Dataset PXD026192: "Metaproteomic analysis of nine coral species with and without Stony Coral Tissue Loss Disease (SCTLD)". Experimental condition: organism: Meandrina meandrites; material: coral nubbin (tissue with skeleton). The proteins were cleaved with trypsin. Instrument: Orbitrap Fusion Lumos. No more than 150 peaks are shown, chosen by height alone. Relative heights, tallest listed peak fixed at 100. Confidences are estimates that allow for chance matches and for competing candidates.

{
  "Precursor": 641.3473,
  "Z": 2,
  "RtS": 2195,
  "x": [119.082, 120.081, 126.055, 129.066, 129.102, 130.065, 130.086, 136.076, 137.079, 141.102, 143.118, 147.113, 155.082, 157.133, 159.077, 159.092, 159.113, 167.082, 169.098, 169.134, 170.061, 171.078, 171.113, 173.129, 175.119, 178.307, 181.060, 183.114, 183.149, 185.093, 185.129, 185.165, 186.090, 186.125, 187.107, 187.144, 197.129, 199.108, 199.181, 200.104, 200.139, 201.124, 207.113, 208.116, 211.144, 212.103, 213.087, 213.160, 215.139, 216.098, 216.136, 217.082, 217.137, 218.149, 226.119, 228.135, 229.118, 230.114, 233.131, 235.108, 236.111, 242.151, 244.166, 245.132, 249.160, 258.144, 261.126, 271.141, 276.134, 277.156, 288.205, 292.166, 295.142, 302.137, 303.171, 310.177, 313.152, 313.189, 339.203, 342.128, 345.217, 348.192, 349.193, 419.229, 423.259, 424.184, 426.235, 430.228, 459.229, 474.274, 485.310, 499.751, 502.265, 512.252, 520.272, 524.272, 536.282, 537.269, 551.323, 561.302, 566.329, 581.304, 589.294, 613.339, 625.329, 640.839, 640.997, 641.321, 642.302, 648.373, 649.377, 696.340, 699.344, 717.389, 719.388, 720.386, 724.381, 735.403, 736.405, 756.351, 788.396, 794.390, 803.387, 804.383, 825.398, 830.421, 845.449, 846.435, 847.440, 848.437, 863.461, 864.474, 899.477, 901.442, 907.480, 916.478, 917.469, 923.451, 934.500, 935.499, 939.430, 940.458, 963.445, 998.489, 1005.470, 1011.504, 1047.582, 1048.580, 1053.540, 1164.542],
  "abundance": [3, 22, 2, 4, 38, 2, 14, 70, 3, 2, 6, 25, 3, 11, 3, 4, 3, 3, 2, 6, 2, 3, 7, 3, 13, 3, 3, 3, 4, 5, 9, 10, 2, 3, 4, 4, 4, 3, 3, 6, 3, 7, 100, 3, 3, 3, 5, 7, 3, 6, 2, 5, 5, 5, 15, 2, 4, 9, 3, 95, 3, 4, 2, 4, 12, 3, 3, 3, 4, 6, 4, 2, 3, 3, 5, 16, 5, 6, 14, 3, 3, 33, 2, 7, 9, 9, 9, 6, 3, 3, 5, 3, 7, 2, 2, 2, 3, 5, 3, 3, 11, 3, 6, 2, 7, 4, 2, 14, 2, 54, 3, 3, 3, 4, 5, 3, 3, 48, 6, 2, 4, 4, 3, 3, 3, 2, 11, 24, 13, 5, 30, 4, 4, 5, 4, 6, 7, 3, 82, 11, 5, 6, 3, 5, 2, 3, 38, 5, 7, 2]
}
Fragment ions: 129.102: y1-H2O, 130.086: y1-NH3, 136.076: immonium Y, 137.079: immonium Y M+1, 147.113: y1, 157.133: int(LA-CO), 167.082: int(SP-H2O), 185.093: int(SP), 185.129: int(LA), 200.104: int(AQ), 207.113: a2, 208.116: a2 M+1, 216.098: int(QS), 226.119: int(PQ), 235.108: b2, 236.111: b2 M+1, 242.151: int(QL), 249.160: int(YL-CO), 277.156: int(YL), 292.166: y2-H2O, 295.142: int(QSP-H2O), 310.177: y2, 313.152: int(QSP), 313.189: int(LAQ), 339.203: int(PQL), 348.192: b3, 349.193: b3 M+1, 419.229: b4, 423.259: y3, 426.235: int(SPQL), 502.265: int(PQLY), 551.323: y4, 648.373: y5, 649.377: y5 M+1, 717.389: y6-H2O, 735.403: y6, 736.405: y6 M+1, 845.449: y7-H2O, 846.435: y7-NH3, 847.440: y7-NH3 M+1, 848.437: y7-NH3 M+2, 863.461: y7, 917.469: y8-NH3, 934.500: y8, 935.499: y8 M+1, 1047.582: y9, 1048.580: y9 M+1
Best candidate: AYLAQSPQLYK, probability 0.99
Formula: C60H92N14O17
Precursor error: +2.8 ppm
Bonds covered: 9 of 10
Order not fixed by the main ion series: A1-Y2